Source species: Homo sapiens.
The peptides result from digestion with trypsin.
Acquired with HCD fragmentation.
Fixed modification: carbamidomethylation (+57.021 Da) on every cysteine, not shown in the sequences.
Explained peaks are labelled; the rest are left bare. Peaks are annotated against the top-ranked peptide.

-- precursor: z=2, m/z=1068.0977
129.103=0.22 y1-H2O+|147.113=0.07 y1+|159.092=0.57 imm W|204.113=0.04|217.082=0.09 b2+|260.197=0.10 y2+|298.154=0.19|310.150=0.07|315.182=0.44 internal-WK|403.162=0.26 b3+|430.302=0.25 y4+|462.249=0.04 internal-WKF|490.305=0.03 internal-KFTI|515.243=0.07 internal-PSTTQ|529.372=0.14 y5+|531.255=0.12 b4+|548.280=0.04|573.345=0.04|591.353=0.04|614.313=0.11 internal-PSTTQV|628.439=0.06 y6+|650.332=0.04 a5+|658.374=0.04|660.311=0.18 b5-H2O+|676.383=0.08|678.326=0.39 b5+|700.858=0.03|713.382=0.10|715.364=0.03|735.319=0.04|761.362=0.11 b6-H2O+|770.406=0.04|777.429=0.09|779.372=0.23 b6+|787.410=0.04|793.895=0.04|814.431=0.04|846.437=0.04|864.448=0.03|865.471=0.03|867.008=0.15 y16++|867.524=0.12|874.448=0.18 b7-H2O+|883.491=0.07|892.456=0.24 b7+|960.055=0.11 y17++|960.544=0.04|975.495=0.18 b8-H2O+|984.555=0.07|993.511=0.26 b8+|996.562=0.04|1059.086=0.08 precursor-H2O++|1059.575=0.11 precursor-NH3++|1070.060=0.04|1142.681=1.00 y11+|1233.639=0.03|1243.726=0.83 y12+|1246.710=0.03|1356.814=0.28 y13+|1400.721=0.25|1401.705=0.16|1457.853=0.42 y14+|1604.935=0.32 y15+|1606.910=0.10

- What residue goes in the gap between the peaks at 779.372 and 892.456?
  The spacing of 113.084 matches leucine or isoleucine (L/I), whose residue mass is 113.084.

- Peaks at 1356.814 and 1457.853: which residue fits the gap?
  The gap comes to 101.039. The residue that fits is threonine (T), residue mass 101.048.

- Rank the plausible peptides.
    SEWKFTITPSTTQVVGILK (99%)